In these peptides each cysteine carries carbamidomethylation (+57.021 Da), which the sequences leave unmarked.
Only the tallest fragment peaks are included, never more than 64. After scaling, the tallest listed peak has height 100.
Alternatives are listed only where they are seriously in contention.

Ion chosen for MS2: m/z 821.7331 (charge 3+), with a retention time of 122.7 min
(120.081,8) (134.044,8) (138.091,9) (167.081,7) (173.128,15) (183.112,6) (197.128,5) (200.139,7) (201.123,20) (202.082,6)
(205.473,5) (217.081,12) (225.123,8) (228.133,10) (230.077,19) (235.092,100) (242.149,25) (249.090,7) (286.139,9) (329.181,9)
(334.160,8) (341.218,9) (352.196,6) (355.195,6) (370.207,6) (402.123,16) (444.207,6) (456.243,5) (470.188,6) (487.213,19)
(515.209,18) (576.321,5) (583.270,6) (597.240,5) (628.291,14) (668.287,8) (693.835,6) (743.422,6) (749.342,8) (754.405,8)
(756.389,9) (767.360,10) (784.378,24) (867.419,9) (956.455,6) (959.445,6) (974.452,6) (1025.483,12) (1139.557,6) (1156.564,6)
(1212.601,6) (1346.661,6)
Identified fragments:
y1 +D: 134.04
y2 +T: 235.09
b3 +AGL: 242.15
b4 +V: 341.22
b5 +D: 456.24
y2-H2O: 217.08
b24-H2O²⁺: 1156.56
SGG internal: 202.08
GGL internal: 228.13
DAV internal: 286.14
Proposed peptide: AGLVDDSTMDAVVKQIAASGGLETD
Confidence: 90%
PTMs: none
Elemental formula: C102H171N27O41S
Calculated monoisotopic mass: 2462.1846 Da
Error: -2.9 ppm
Intensity explained: 33%
Backbone bonds with an ion: 5 of 24
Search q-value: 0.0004
Protein match: Orotate phosphoribosyltransferase (pyrE, A0A060HR74)
Organism: Nitrososphaera viennensis
Precursor neutral mass: 2462.177 Da

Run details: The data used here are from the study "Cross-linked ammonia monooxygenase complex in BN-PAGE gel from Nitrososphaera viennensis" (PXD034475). Taxonomy: Nitrososphaera viennensis EN76. Digestion enzyme: trypsin. Note that the data were acquired on Q Exactive HF with HCD fragmentation.